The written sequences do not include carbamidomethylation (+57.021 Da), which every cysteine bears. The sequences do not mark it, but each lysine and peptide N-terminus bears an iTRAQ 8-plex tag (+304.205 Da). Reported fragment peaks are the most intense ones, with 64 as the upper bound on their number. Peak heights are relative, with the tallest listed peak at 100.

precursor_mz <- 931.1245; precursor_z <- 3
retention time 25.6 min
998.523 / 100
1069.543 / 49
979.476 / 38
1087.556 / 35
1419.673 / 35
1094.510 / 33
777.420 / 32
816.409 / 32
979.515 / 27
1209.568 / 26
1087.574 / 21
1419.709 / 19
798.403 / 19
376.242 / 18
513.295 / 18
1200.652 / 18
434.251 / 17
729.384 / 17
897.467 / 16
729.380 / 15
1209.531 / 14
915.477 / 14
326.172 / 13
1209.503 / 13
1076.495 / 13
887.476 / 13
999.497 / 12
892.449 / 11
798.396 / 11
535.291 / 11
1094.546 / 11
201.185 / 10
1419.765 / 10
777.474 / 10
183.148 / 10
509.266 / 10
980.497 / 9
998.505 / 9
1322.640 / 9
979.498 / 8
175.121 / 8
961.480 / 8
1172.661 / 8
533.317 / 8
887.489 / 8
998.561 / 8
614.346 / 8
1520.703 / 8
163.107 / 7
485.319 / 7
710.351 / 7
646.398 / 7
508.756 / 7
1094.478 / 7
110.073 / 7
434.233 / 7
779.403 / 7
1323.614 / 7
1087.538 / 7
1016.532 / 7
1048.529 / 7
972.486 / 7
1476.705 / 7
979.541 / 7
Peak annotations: 175.121 (y1 +R) | 434.233 (y4 +TAS) | 533.317 (y5 +V) | 646.398 (y6 +I) | 777.420 (y7 +M) | 892.449 (y8 +D) | 979.498 (y9 +S) | 1094.510 (y10 +N[Deamidated]) | 1209.531 (y11 +D) | 1322.640 (y12 +I) | 1419.673 (y13 +P) | 710.351 (y13 2+) | 1520.703 (y14 +T) | 376.242 (b1 +A) | 513.295 (b2 +H) | 614.346 (b3 +T) | 729.384 (b4 +D) | 816.409 (b5 +S) | 915.477 (b6 +V) | 1016.532 (b7 +T) | 508.756 (b7 2+) | 1087.574 (b8 +A) | 1200.652 (b9 +I) | 961.480 (y9-H2O) | 1076.495 (y10-H2O) | 798.403 (b5-H2O) | 897.467 (b6-H2O) | 998.523 (b7-H2O) | 1069.543 (b8-H2O) | 535.291 (b8-H2O 2+) | 999.497 (b17-NH3 2+) | 485.319 (a2) | 887.489 (a6) | 1172.661 (a9) | 326.172 (internal PID) | 110.073 (immonium H) | 980.497 (y9 M+1)
Call: AHTDSVTAIATPIDN[Deamidated]SDMIVTASR (confident, 99%)
Mods: deamidation on N15; Elemental formula: C110[13C]7H195N32[15N]O43S; Monoisotopic mass: 2790.4012 Da; Error: -17.7 ppm; Bonds covered: 21 of 23; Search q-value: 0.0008; Protein's organism: Arachis hypogaea; Residues the ladder does not order: T21-S23

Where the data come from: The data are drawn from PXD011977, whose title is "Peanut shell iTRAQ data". Species: Arachis hypogaea. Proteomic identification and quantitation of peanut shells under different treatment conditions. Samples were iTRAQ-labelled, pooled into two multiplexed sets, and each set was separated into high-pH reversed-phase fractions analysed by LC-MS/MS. Sample conditions: run type: fraction series; material: shell; extract: high-pH reversed-phase peptide fraction; itraq channels: mixed treatment conditions. The protease used was trypsin. Mass spectrometer: TripleTOF 5600.